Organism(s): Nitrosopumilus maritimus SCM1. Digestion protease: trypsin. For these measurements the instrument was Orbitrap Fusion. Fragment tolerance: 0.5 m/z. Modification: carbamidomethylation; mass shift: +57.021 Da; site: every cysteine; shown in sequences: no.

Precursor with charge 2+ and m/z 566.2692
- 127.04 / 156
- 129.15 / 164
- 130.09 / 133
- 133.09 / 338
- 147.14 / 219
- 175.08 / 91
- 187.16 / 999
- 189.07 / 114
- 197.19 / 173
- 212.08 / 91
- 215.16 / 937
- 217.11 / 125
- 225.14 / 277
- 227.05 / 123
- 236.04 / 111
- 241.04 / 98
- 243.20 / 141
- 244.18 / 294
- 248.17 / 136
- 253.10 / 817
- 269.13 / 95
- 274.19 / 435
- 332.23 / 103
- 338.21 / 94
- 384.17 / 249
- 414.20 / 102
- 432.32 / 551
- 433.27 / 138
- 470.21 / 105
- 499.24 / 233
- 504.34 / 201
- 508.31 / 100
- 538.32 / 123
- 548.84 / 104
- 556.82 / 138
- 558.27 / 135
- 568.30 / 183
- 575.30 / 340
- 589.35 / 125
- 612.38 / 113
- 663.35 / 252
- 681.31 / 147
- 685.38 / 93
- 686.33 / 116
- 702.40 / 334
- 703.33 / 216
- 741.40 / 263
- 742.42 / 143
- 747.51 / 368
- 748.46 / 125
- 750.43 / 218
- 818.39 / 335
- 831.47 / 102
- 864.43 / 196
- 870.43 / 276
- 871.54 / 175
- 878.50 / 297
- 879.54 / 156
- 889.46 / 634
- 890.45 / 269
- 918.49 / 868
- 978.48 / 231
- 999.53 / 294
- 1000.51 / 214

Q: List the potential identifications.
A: EIADQADDVR
Conf.: 0.99

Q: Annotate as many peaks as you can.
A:
  215.16 a2
  889.46 y8
  274.19 y2
  575.30 y5
  818.39 y7
  225.14 b2-H2O
  890.45 y8 13C
  504.34 y4
  243.20 b2
  686.33 y6-NH3
  685.38 y6-H2O
  175.08 y1